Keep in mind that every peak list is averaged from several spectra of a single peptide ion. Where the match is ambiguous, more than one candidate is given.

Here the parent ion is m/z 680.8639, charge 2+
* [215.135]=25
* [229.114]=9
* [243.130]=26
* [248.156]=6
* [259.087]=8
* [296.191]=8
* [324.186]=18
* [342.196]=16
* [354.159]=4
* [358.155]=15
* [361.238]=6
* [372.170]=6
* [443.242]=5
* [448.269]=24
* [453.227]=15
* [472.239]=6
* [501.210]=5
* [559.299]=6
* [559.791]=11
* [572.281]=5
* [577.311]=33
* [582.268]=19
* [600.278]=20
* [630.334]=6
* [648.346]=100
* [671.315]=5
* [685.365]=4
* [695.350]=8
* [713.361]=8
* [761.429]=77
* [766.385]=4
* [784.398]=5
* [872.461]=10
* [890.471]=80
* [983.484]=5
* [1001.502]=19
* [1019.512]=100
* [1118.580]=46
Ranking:
1. ELVEEIAESLTK	99%
Modified residues: none
Formula: C59H101N13O23
Theoretical neutral mass: 1359.7133 Da
Share of listed intensity explained: 96%
Residues the ladder does not order: E1-L2, T11-K12
Marked peaks: y2 = 248.156; y3 = 361.238; y4 = 448.269; y5 = 577.311; y6 = 648.346; y7 = 761.429; y8 = 890.471; y9 = 1019.512; y10 = 1118.580; y10^2 = 559.791; b2 = 243.130; b3 = 342.196; b5 = 600.278; b6 = 713.361; b7 = 784.398; y5-H2O = 559.299; y6-H2O = 630.334; y8-H2O = 872.461; y9-H2O = 1001.502; b3-H2O = 324.186; b4-H2O = 453.227; b5-H2O = 582.268; b6-H2O = 695.350; b7-H2O = 766.385; a2 = 215.135; a5 = 572.281; a6 = 685.365; int VE = 229.114; int EE = 259.087; int EEI-H2O = 354.159; int VEE = 358.155; int EEI = 372.170

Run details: This sample is of Zea mays origin. Fragmentation technique: CID.